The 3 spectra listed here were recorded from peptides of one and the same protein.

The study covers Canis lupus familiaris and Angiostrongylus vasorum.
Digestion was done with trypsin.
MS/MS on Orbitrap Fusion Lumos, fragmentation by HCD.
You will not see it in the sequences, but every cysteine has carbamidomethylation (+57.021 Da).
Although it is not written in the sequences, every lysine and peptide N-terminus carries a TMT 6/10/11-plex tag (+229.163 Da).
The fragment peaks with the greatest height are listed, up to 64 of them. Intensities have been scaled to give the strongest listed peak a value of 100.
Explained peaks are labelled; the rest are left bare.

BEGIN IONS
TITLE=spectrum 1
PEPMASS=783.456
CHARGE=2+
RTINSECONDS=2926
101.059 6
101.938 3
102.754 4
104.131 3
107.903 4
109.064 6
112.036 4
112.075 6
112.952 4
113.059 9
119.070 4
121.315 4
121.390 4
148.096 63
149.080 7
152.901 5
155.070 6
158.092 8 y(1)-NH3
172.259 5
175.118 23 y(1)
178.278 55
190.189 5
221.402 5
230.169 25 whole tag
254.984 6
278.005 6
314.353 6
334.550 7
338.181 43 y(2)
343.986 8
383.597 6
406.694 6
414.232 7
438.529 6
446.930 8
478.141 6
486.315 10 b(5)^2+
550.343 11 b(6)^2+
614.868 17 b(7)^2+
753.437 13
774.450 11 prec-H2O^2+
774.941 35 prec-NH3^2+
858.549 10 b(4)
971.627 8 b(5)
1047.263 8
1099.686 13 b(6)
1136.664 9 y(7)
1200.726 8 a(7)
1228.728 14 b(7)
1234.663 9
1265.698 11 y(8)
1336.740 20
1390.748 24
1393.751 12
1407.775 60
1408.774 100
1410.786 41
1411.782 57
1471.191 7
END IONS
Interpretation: AEKALQEYR, probability 99%

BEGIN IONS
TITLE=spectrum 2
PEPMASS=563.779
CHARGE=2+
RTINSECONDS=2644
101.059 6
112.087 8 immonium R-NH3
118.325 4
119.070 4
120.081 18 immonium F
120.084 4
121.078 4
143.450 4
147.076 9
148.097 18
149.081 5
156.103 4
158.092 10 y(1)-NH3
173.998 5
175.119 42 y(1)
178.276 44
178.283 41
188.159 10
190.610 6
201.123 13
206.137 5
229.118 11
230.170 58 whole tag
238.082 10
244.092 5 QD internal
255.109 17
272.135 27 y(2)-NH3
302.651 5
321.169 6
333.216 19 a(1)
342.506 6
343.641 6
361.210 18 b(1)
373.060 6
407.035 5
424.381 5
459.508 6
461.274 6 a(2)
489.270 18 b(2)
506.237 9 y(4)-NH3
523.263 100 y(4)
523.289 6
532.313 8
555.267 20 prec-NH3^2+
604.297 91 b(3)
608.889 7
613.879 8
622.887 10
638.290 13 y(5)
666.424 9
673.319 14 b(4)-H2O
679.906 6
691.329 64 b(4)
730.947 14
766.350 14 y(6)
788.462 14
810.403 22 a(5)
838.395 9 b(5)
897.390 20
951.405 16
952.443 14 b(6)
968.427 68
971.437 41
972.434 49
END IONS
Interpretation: MQDSFNR, probability 99%

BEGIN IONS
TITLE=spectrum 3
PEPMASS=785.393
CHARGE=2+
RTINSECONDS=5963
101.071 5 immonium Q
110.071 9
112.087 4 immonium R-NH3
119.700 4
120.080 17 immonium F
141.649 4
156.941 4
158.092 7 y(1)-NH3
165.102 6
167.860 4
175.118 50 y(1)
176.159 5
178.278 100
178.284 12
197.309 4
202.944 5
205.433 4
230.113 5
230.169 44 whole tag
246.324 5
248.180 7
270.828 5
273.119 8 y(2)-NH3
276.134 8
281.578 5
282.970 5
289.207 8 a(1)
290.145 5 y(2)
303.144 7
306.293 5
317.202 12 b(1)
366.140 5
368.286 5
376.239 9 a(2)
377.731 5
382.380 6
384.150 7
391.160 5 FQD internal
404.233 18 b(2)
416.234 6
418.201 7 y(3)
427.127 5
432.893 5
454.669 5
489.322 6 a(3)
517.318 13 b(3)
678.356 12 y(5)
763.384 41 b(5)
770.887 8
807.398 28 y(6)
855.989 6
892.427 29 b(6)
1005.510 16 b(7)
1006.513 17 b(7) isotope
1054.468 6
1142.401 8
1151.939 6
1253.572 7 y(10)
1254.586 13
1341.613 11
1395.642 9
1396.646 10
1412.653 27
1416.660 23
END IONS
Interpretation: SSIMDELFQDR, probability 99%

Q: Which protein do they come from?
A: Clusterin (CLU, P25473, Canis lupus).

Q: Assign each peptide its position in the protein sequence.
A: MQDSFNR (176-182), SSIMDELFQDR (184-194), AEKALQEYR (431-439).

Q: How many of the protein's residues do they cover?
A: Sequence coverage: 27/445 residues, 6%.